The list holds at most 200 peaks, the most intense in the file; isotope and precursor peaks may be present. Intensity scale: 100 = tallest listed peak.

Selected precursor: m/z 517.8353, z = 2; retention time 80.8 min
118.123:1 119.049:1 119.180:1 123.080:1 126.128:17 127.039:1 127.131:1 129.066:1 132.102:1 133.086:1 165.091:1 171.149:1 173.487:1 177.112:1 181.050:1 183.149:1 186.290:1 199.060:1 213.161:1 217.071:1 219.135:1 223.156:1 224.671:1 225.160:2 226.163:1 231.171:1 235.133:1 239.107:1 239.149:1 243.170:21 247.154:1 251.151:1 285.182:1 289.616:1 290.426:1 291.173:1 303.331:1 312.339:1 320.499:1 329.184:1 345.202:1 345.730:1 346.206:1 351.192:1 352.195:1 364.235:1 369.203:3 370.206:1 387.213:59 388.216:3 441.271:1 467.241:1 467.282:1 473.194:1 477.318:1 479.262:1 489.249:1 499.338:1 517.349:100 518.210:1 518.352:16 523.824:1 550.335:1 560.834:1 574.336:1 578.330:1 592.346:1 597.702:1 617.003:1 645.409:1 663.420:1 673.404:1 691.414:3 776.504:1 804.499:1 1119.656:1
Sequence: IHILDVLVL
Confidence: 90%
PTMs: none | Error: +2.4 ppm | Intensity explained: 3% | Bonds covered: 7 of 8 | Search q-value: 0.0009 | Protein match: Cap-specific mRNA (nucleoside-2'-O-)-methyltransferase 1 (CMTR1, Q8N1G2) | Position in protein: 658-666 | Taxon: Homo sapiens | Order not fixed by the main ion series: I1-H2
Marked peaks: 132.102 (y1), 213.161 (y2-H2O), 223.156 (a2), 231.171 (y2), 251.151 (b2), 364.235 (b3), 477.318 (b4), 574.336 (b5-H2O), 592.346 (b5), 663.420 (a6), 673.404 (b6-H2O), 691.414 (b6), 776.504 (a7), 804.499 (b7)

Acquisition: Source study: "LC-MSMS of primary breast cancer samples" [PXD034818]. Origin (species): Homo sapiens. Sample conditions: material: primary breast tumour tissue; clinical group: breast cancer; treatment: none (no chemotherapy before resection); extract: MHC class I-associated peptides. Protease: none. Data acquired on Orbitrap Fusion.